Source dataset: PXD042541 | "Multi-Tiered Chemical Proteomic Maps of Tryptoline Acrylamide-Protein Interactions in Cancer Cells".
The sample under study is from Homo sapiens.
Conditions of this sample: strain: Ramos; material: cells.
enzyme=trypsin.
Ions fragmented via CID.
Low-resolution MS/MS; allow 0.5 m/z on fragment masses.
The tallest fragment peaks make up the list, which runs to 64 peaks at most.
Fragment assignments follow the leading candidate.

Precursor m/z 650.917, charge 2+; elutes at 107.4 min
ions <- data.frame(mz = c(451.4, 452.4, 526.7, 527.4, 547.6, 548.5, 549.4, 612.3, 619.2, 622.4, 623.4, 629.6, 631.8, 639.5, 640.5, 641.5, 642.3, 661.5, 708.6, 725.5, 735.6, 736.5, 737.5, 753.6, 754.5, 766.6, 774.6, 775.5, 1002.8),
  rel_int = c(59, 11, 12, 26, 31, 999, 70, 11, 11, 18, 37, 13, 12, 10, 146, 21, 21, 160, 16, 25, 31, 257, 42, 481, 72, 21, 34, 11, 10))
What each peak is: 451.4 is y1 +K(tmtpro); 548.5 is y2 +P; 661.5 is y3 +L; 774.6 is y4 +L; 527.4 is b5; 640.5 is b6 +L; 753.6 is b7 +L; 622.4 is b6-H2O; 623.4 is b6-NH3; 735.6 is b7-H2O; 736.5 is b7-NH3; 725.5 is a7; 452.4 is y1 isotope; 549.4 is y2 isotope; 641.5 is b6 isotope; 737.5 is b7-NH3 isotope; 754.5 is b7 isotope; 775.5 is y4 isotope
ID: NALDLLLPK(tmtpro)
How sure: 98%
Formula: C54[13C]7H106N12[15N]2O16
Intensity explained: 94%
Bonds covered: 4 of 8
Source protein: Adenylosuccinate lyase (ADSL, P30566)
Position in protein: 126-134
Neutral mass: 1299.819 Da